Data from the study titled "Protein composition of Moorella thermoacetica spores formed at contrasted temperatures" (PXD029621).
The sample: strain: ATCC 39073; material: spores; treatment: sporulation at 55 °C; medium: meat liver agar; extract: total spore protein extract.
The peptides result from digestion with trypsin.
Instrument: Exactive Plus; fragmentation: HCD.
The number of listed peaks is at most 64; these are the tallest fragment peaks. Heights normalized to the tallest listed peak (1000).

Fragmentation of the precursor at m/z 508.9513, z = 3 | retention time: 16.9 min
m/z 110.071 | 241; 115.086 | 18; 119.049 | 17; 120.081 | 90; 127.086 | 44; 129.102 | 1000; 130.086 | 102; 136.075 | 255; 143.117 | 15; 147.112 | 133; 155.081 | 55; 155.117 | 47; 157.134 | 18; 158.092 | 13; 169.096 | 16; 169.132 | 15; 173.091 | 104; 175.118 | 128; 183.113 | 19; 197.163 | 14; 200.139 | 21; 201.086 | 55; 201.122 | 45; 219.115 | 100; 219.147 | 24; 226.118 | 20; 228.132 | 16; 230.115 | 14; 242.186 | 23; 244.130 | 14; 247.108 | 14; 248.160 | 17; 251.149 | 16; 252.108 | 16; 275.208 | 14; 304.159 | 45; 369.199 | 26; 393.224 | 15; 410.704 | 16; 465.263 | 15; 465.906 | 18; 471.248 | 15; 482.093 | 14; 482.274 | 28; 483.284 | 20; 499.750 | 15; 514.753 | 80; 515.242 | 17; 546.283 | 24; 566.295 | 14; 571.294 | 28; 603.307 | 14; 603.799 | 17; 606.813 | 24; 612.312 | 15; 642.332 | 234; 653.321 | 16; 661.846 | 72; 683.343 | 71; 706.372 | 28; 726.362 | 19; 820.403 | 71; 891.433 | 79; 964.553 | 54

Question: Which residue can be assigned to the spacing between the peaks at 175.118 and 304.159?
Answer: That is a gap of 129.041, so it matches glutamate (E) (residue mass 129.043).

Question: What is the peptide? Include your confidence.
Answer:
* LKAALHAHHLEER (very high, 99%)

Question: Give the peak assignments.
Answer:
imm(H)	110.071
y(11)^2	642.332
y(1)	175.118
y(8)^2	514.753
y(7)	891.433
y(6)	820.403
y(5)	683.343
y(2)	304.159
y(9)^2	571.294
y(12)^2	706.372
y(4)	546.283
y(10)^2	606.813
b(2)	242.186
y(6)^2	410.704
int(AALH)	393.224
y(1)-NH3	158.092

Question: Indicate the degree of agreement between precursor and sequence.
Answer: With a calculated m/z of 508.9513, the error comes to 0.0 ppm.

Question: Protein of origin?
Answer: NADH dehydrogenase (Quinone) (Moth_1887, Q2RHA2), residues 24 to 36 (shared; other genes: 1).